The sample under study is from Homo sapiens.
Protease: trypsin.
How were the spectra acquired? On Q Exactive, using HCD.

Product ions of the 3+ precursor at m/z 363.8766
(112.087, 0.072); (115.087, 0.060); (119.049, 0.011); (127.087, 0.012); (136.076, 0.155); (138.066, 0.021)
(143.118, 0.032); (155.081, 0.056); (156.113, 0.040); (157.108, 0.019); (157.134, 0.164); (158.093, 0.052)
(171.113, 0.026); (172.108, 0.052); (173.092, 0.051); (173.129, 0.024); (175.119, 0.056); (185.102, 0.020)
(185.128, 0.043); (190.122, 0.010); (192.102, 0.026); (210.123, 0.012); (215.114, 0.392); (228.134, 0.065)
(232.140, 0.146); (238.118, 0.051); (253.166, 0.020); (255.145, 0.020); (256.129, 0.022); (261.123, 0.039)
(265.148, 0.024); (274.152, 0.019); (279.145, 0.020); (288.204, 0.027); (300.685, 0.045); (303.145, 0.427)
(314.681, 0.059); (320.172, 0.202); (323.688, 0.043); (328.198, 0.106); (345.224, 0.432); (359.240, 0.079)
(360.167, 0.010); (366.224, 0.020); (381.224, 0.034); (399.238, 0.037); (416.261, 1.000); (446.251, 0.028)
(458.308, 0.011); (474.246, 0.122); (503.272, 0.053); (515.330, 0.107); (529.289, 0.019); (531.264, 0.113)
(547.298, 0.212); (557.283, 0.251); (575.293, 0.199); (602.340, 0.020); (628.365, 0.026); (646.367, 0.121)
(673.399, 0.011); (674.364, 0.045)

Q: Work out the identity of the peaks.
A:
| m/z | ion |
|---|---|
| 112.087 | imm. R-NH3 |
| 136.076 | imm. Y |
| 143.118 | internal-AV-CO |
| 157.108 | y1-H2O |
| 158.093 | y1-NH3 |
| 171.113 | internal-AV |
| 175.119 | y1 |
| 238.118 | internal-PSA-H2O |
| 256.129 | internal-PSA |
| 288.204 | y2 |
| 303.145 | b2-NH3 |
| 320.172 | b2 |
| 328.198 | y3-NH3 |
| 345.224 | y3 |
| 399.238 | y4-NH3 |
| 416.261 | y4 |
| 646.367 | a6 |
| 674.364 | b6 |

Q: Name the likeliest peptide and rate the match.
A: RYAVPSAGLR [95%]

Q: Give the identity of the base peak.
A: m/z 416.261 represents y4, namely the last 4 residues (AGLR), charge 1+.